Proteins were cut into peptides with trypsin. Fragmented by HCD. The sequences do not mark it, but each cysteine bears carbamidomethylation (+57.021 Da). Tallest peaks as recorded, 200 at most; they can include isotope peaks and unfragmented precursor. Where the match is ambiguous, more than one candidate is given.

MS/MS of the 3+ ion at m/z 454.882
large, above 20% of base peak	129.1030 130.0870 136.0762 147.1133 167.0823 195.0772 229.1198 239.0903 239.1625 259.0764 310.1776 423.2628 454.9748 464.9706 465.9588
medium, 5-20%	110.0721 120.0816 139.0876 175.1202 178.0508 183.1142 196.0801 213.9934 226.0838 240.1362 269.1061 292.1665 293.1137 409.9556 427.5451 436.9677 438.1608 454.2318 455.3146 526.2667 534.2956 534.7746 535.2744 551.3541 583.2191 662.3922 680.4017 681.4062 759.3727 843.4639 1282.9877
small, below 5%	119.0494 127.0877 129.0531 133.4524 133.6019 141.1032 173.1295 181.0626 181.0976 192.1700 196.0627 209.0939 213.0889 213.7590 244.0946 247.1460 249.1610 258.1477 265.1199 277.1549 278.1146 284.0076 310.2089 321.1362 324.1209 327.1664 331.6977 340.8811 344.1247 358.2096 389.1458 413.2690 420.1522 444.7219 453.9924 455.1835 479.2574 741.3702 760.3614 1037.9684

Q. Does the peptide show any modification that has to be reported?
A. Yes. The peptide carries the following: oxidation on M2.

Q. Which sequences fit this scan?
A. EM[+15.9949]ENYEKIYK
ID confidence: 99%

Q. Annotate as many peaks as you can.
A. y1-H2O = 129.1030; imm. Y = 136.0762; y2 = 310.1776; y1 = 147.1133; b2-H2O = 259.0764; y1-NH3 = 130.0870; y3 = 423.2628; y4 = 551.3541; y5 = 680.4017; y8-H2O++ = 534.7746; y8-H2O++ isotope = 535.2744; YEKI internal = 534.2956; y2-H2O = 292.1665; y6 = 843.4639; y5-H2O = 662.3922; y5 isotope = 681.4062; y5-H2O++ = 331.6977; y7++ = 479.2574; b2-CH4SO = 213.0889

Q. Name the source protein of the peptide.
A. THO complex subunit 7 (THOC7, Q6I9Y2), residues 77 to 86.

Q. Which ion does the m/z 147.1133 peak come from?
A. Peak at m/z 147.1133, assigned y1: the last residue (K), charge 1+.

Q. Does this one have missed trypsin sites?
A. Missed sites: 1, after K7.